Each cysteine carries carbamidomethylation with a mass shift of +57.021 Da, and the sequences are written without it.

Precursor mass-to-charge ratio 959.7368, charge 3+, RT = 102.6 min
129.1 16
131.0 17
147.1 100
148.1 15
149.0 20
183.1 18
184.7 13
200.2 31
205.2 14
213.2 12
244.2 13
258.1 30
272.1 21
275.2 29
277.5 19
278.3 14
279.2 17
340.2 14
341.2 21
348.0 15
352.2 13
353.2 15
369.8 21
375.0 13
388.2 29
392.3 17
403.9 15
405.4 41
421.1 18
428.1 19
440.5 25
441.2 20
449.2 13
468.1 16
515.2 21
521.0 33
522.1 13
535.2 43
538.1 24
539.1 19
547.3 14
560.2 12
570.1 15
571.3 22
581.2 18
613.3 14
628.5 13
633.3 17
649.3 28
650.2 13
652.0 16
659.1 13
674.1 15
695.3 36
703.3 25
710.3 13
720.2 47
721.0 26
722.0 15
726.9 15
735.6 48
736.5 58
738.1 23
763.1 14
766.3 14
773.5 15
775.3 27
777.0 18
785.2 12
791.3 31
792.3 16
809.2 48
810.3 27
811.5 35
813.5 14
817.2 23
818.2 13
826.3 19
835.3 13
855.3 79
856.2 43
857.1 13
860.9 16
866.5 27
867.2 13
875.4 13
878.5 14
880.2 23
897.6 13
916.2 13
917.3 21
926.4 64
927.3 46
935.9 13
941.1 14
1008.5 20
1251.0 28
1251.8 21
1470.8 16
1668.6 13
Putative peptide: EM[Oxidation]M[Oxidation]DQAAAQLAQDNCELACCFIQK, probability 99%
Mods: oxidation on M2 and oxidation on M3
Calculated mass: 2876.1908 Da
Mass error: -0.8 ppm
Bond coverage: 11 of 23
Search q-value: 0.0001
Neutral mass: 2876.189 Da
Peak identities: 129.1 -> y1-H2O; 147.1 -> y1; 258.1 -> y2-NH3; 275.2 -> y2; 388.2 -> y3; 428.1 -> y6²⁺; 521.0 -> b4-H2O; 522.1 -> b4-H2O isotope; 535.2 -> y4; 695.3 -> y5; 720.2 -> b6-H2O; 721.0 -> b6-H2O isotope; 766.3 -> b14-H2O²⁺; 775.3 -> b14²⁺; 791.3 -> b7-H2O; 792.3 -> b7-H2O isotope; 809.2 -> b7; 810.3 -> b7 isotope; 855.3 -> y6 or b15²⁺; 880.2 -> b8; 926.4 -> y7; 927.3 -> y7 isotope; 935.9 -> y15²⁺; 1668.6 -> y13-NH3

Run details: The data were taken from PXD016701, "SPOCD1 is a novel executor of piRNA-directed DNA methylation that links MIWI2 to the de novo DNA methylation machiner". Origin (species): Mus musculus. The study asks how the piRNA-guided protein MIWI2 directs de novo DNA methylation of young transposable elements in male foetal germ cells. Anti-HA affinity purifications from foetal testes of mice carrying HA-tagged SPOCD1 were compared with the same purification from wild-type testes to find SPOCD1-associated proteins, with lysates treated with benzonase. Conditions of this sample: material: foetal testis; time: embryonic day 16.5; genotype: wild type; treatment: benzonase; extract: anti-HA immunoprecipitation. Peptides were produced with trypsin as the protease. Instrument: Orbitrap Fusion Lumos, HCD. Fragment masses are of low resolution, good to about 0.5 m/z.